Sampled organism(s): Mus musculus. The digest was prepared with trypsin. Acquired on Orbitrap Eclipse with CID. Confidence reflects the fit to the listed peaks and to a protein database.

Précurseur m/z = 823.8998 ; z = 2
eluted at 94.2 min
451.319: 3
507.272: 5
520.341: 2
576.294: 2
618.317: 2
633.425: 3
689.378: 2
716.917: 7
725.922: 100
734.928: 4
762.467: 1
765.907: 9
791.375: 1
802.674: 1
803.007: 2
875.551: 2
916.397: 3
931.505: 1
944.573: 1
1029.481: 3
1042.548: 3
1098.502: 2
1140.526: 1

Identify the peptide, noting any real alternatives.
[TMTpro]-SDS[Phospho]LEIS[Phospho]K[TMTpro] (confident, 99%)

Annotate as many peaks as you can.
451.319	y1
618.317	y2
1140.526	y6
507.272	b2
916.397	b5
1029.481	b6
520.341	y2-98
633.425	y3-98
762.467	y4-98
875.551	y5-98
1042.548	y6-98
576.294	b3-98
689.378	b4-98
931.505	b6-98
1098.502	b7-98

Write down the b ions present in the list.
b2, b5 and b6.

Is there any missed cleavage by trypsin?
Count: 0.

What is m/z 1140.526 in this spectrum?
m/z 1140.526 represents y6, namely the last 6 residues (SLEISK), charge 1+.